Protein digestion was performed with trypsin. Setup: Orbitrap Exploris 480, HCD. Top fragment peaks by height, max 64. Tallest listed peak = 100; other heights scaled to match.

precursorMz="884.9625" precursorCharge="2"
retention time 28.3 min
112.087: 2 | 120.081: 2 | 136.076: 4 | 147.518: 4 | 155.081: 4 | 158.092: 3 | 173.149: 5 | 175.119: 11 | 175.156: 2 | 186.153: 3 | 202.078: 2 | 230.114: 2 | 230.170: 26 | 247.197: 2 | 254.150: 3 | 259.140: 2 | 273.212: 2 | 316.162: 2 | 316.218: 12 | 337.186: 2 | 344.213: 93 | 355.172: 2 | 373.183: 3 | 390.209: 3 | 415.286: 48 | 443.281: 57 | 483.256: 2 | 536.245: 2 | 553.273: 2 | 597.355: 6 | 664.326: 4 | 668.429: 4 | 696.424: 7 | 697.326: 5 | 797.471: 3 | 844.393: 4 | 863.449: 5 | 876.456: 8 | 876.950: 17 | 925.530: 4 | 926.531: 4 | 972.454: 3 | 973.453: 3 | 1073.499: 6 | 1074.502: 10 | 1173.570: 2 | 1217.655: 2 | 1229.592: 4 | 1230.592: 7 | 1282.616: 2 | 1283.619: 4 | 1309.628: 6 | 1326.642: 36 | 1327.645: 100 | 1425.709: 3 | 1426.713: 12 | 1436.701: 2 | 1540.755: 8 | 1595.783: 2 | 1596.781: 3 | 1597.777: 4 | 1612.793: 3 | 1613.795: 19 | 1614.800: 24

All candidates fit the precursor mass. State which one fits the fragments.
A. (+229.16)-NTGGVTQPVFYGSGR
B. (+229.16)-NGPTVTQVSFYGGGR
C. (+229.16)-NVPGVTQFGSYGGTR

Option C: (+229.16)-NVPGVTQFGSYGGTR. A count of matched b and y ions gives 3 for A, 3 for B and 16 for C.

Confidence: 0.99
Peak assignments: 175.119 -> y1; 390.209 -> y4; 553.273 -> y5; 697.326 -> y7; 844.393 -> y8; 972.454 -> y9; 1073.499 -> y10; 1229.592 -> y12; 1326.642 -> y13; 1425.709 -> y14; 344.213 -> b1; 443.281 -> b2; 597.355 -> b4; 696.424 -> b5; 797.471 -> b6; 925.530 -> b7; 158.092 -> y1-NH3; 259.140 -> y2-NH3; 316.162 -> y3-NH3; 373.183 -> y4-NH3; 536.245 -> y5-NH3; 1309.628 -> y13-NH3; 316.218 -> a1; 415.286 -> a2; 668.429 -> a5; 876.456 -> prec-NH3^2; 155.081 -> internal-PG; 230.114 -> internal-TQ; 254.150 -> internal-VPG; 483.256 -> internal-PGVTQ; 112.087 -> imm. R-NH3; 120.081 -> imm. F; 136.076 -> imm. Y; 230.170 -> whole tag; 876.950 -> prec-NH3^2 M+1; 926.531 -> b7 M+1; 973.453 -> y9 M+1